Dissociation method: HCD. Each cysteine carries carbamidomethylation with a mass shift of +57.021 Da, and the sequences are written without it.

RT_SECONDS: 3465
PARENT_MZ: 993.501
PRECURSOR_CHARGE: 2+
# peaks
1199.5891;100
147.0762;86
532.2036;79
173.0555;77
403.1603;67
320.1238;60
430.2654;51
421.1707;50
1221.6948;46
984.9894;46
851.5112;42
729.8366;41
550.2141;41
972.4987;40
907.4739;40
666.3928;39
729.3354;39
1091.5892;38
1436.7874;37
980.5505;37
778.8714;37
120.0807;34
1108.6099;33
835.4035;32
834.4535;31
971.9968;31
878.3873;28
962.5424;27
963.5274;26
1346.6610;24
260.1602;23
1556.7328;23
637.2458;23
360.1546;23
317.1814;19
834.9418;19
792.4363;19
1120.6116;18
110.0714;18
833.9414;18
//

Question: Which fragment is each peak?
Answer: 147.0762 -> y1; 260.1602 -> y2; 317.1814 -> y3; 430.2654 -> y4; 666.3928 -> y6; 851.5112 -> y8; 980.5505 -> y9; 1108.6099 -> y10; 1221.6948 -> y11; 1436.7874 -> y13; 833.9414 -> y15++; 907.4739 -> y16++; 173.0555 -> b1; 320.1238 -> b2; 421.1707 -> b3; 550.2141 -> b4; 637.2458 -> b5; 878.3873 -> b7; 729.3354 -> b12++; 1556.7328 -> b13; 778.8714 -> b13++; 962.5424 -> y9-H2O; 963.5274 -> y9-NH3; 1091.5892 -> y10-NH3; 403.1603 -> b3-H2O; 532.2036 -> b4-H2O; 984.9894 -> prec-NH3++; 110.0714 -> imm. H; 120.0807 -> imm. F; 729.8366 -> b12++ isotope

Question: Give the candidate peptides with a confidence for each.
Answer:
#1 [Carbamyl]-EFTESQLQEGKHVIGLQ (prob. 99%)

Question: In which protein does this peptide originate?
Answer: Transgelin (TAGLN, Q01995), residues 162 to 178.